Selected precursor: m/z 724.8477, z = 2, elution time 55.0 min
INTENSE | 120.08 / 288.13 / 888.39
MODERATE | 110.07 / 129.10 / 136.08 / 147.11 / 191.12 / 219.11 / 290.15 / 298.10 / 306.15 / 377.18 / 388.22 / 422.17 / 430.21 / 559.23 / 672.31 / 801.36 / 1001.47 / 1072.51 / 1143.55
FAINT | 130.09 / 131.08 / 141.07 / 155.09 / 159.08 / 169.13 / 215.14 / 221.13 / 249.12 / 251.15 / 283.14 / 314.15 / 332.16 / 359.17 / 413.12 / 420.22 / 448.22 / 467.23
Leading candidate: GTFAALSELHC[Carbamidomethyl]DK - high
Calculated mass: 1447.6766 Da | Matched intensity: 89% | Backbone bonds with an ion: 10 of 12 | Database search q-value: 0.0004 | Neutral mass: 1447.681 Da | Order not fixed by the main ion series: G1-T2, C11-D12
Assignments: 110.07 immonium H | 120.08 immonium F | 129.10 y1-H2O | 130.09 y1-NH3 | 131.08 a2 | 141.07 b2-H2O | 147.11 y1 | 159.08 b2 | 191.12 int(FA-CO) | 219.11 int(FA) | 221.13 int(TF-CO) | 249.12 int(TF) | 251.15 int(LH) | 288.13 b3-H2O | 290.15 int(FAA) | 298.10 int(HC[Carbamidomethyl]) | 306.15 b3 | 359.17 b4-H2O | 377.18 b4 | 413.12 int(HC[Carbamidomethyl]D) | 420.22 a5 | 422.17 y3 | 430.21 b5-H2O | 448.22 b5 | 467.23 int(SELH) | 559.23 y4 | 672.31 y5 | 801.36 y6 | 888.39 y7 | 1001.47 y8 | 1072.51 y9 | 1143.55 y10

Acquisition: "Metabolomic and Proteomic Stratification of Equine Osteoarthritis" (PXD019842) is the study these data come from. The material is from Equus caballus. Sample details: material: synovial fluid; extract: ProteoMiner depleted. Proteins were digested with trypsin. The spectra were recorded on Q Exactive.